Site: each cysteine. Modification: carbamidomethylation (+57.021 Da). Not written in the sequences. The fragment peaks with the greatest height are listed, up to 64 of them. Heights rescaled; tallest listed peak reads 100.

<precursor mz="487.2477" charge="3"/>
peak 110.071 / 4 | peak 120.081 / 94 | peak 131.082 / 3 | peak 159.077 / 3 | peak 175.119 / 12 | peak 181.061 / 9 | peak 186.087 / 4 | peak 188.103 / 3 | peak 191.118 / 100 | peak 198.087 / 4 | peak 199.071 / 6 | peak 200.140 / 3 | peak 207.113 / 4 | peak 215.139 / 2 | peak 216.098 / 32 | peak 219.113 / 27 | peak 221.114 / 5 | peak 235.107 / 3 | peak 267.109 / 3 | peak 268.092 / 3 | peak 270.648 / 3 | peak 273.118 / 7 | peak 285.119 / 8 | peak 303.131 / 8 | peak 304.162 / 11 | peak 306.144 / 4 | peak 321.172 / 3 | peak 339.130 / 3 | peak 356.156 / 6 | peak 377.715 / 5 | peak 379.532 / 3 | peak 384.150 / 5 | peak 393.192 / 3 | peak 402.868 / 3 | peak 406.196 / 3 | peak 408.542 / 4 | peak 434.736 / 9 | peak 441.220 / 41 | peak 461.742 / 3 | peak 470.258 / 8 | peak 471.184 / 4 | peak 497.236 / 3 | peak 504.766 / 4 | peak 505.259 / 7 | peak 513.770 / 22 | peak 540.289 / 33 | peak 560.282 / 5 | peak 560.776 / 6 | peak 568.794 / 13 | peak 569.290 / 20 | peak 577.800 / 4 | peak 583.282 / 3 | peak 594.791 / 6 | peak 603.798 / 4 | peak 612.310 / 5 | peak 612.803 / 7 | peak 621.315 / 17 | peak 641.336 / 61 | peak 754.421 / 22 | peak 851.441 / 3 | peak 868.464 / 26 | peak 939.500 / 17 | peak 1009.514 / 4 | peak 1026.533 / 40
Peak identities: y1 +R = 175.119, y2 +E = 304.162, y3 +H = 441.220, y3(2+) = 221.114, y4 +V = 540.289, y4(2+) = 270.648, y5 +T = 641.336, y5(2+) = 321.172, y6 +L = 754.421, y6(2+) = 377.715, y7 +N = 868.464, y7(2+) = 434.736, y8 +A = 939.500, y8(2+) = 470.258, y9 +S = 1026.533, y9(2+) = 513.770, y10(2+) +Q = 577.800, y11(2+) +S = 621.315, b2 +AF = 219.113, b3 +S = 306.144, y7-17 = 851.441, y8-17(2+) = 461.742, y9-17 = 1009.514, y9-18(2+) = 504.766, y9-17(2+) = 505.259, y10-18(2+) = 568.794, y10-17(2+) = 569.290, y11-18(2+) = 612.310, y11-17(2+) = 612.803, a2 = 191.118, int SA-28 = 131.082, int SA = 159.077, int AN = 186.087, int SQ-28 = 188.103, int SQ-18 = 198.087, int FS-28 = 207.113, int LT = 215.139, int SQ = 216.098, int FS = 235.107, int HE = 267.109, int SAN = 273.118, int SQS-18 = 285.119, int SQS = 303.131, imm H = 110.071, imm F = 120.081
Possible identities:
  AFSQSANLTVHER, probability 0.99
Modifications: none
Theoretical neutral mass: 1458.7215 Da
Precursor mass error: -0.2 ppm
Cleavages seen: 11 of 12

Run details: How were the ions fragmented? By HCD. Origin: chemical peptide synthesis.